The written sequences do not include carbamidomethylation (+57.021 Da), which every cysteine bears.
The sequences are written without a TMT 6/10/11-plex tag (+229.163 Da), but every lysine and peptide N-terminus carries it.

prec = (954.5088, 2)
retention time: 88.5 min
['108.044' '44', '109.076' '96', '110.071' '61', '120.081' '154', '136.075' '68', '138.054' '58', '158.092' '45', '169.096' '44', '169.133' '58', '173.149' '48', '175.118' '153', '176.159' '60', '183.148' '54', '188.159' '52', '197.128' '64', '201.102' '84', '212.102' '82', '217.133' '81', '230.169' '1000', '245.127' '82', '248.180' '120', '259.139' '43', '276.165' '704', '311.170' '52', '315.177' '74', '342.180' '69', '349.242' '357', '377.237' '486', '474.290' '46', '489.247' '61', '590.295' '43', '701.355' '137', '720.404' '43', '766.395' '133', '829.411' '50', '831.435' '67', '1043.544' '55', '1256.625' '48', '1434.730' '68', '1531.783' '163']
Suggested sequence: FPPFFTLQPNVDTR [firm]
Monoisotopic mass: 1907.0144 Da | Precursor error: -6.0 ppm | Explained intensity: 78% | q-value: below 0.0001 | Protein match: Vacuolar protein-sorting-associated protein 25 (Vps25, Q9CQ80) | Protein positions: 13-26 | Organism: Mus musculus | Neutral mass: 1907.003 Da | Residues the ladder does not order: P3-F5, T6-L7, P9-D12
Peak annotations:
y1: 175.118
y2: 276.165
y6: 701.355
y7: 829.411
y9: 1043.544
y12: 1434.730
y13: 1531.783
y13++: 766.395
b1: 377.237
b2: 474.290
y1-NH3: 158.092
y2-NH3: 259.139
a1: 349.242
internal PN: 212.102
internal PF-CO: 217.133
internal PF: 245.127
internal PNV: 311.170
internal PPF: 342.180
internal PPFF: 489.247
internal PPFFT: 590.295
immonium F: 120.081
intact tag: 230.169

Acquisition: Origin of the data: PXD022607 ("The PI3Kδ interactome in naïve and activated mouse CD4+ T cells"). Species sampled: Mus musculus. Conditions of this sample: material: CD4+ T cell blasts; extract: streptavidin affinity purification; mixed: p110δ-AviTag vs control pull-down, unstimulated vs TCR-stimulated. Proteins were digested with trypsin. Tandem mass spectra were obtained on Q Exactive Plus by means of HCD fragmentation.